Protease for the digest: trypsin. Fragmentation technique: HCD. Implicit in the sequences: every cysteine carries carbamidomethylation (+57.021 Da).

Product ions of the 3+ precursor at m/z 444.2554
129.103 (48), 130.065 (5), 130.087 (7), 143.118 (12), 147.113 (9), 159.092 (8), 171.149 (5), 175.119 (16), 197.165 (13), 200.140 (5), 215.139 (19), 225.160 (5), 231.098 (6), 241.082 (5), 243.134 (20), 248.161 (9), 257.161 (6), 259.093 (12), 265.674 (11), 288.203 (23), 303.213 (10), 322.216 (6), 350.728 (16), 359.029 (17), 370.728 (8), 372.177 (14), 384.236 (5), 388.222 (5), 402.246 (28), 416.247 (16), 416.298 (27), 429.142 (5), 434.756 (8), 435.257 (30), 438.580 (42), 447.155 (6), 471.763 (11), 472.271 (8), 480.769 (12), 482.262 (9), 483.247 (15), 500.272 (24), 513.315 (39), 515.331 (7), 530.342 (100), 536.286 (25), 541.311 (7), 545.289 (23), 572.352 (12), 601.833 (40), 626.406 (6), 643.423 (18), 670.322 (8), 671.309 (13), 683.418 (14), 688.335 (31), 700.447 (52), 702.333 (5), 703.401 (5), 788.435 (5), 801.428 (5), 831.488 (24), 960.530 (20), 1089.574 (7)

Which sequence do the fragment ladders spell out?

Precursor m/z 444.2554, charge 3+, neutral mass 1329.744 Da.

For the y series, read from the C-terminus and start from water plus a proton (19.018):
y1 147.113: +128.095 = K
y2 303.213: +156.100 = R
y3 416.298: +113.085 = L/I
y4 530.342: +114.044 = N
y5 643.423: +113.081 = L/I
y6 700.447: +57.024 = G
y7 831.488: +131.041 = M
y8 960.530: +129.042 = E
y9 1089.574: +129.044 = E
From the last y ion up to MH+: 241.18 = a gap that could be K + L/I

b series, read from the N-terminus, starting from a proton (1.007):
b? 500.272: +499.265 = an open gap
b? 688.335: +188.063 = a gap that could be G + M, or S + T

So far the sequence reads [gap 241.18]EEMGLNLRK, with masses in place of the unread parts. I and L are not distinguished.

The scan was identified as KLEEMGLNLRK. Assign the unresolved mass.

241.18 Da is KL, whose residues add up to 241.179.
The peptide's calculated mass is 1329.744 Da.

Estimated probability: 0.99
Identified fragments: 129.103 -> y_1-H2O, 130.087 -> y_1-NH3, 147.113 -> y_1, 200.140 -> y_3-NH3^2+, 215.139 -> int LE-CO, 225.160 -> b_2-NH3, 231.098 -> int EE-CO, 241.082 -> int EE-H2O, 243.134 -> int LE, 257.161 -> y_4-NH3^2+, 259.093 -> int EE, 265.674 -> y_4^2+, 303.213 -> y_2, 322.216 -> y_5^2+, 350.728 -> y_6^2+, 372.177 -> int LEE, 384.236 -> int NLR, 416.247 -> y_7^2+, 416.298 -> y_3, 438.580 -> p-NH3^3+, 447.155 -> int EEMG, 471.763 -> y_8-H2O^2+, 480.769 -> y_8^2+, 482.262 -> b_4-H2O, 483.247 -> b_4-NH3, 500.272 -> b_4, 513.315 -> y_4-NH3, 530.342 -> y_4, 536.286 -> y_9-H2O^2+, 545.289 -> y_9^2+, 601.833 -> y_10^2+, 643.423 -> y_5, 670.322 -> b_6-H2O, 671.309 -> b_6-NH3, 683.418 -> y_6-NH3, 688.335 -> b_6, 700.447 -> y_6, 831.488 -> y_7, 960.530 -> y_8, 1089.574 -> y_9